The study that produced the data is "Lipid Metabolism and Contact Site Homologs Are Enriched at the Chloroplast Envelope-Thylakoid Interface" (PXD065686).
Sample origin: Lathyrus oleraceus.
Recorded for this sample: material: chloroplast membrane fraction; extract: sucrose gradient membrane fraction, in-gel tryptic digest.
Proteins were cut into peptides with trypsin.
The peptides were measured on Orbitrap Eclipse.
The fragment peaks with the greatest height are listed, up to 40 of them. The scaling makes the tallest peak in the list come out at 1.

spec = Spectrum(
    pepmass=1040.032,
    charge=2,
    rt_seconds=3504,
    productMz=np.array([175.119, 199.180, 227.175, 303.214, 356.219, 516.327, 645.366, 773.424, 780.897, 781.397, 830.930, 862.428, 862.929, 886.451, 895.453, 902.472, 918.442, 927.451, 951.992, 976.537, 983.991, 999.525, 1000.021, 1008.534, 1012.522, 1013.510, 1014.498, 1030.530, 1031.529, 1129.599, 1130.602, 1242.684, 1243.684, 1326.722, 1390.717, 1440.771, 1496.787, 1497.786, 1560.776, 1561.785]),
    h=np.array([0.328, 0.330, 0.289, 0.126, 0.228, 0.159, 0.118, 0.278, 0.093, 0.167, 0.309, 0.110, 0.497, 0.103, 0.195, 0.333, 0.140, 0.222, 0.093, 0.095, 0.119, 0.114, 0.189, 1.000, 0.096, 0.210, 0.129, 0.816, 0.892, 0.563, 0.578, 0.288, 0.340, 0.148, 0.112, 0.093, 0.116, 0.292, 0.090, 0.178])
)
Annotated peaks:
* 175.12 = y1+
* 199.18 = a2+
* 227.18 = b2+
* 303.21 = y2+
* 356.22 = b3+
* 516.33 = y4+
* 645.37 = y5+
* 773.42 = y6+
* 780.90 = y13++
* 781.40 = y13++ iso1
* 862.43 = y14++
* 902.47 = y7+
* 918.44 = y15-NH3++
* 1012.52 = y8-H2O+
* 1013.51 = y8-NH3+
* 1030.53 = y8+
* 1031.53 = precursor-NH3++
* 1129.60 = y9+
* 1130.60 = y9+ iso1
* 1242.68 = y10+
* 1243.68 = y10+ iso1
* 1496.79 = y13-CH4SO+
* 1560.78 = y13+
Matches:
1) LLEYGNM[Oxidation]LVQEQENVKR: near certain, 99%
PTMs: oxidation on M7
Chemical formula: C89H147N25O30S
Share of listed intensity explained: 63%
Backbone bonds with an ion: 12 of 16
Stretches of unproven order: G5-M7, N14-V15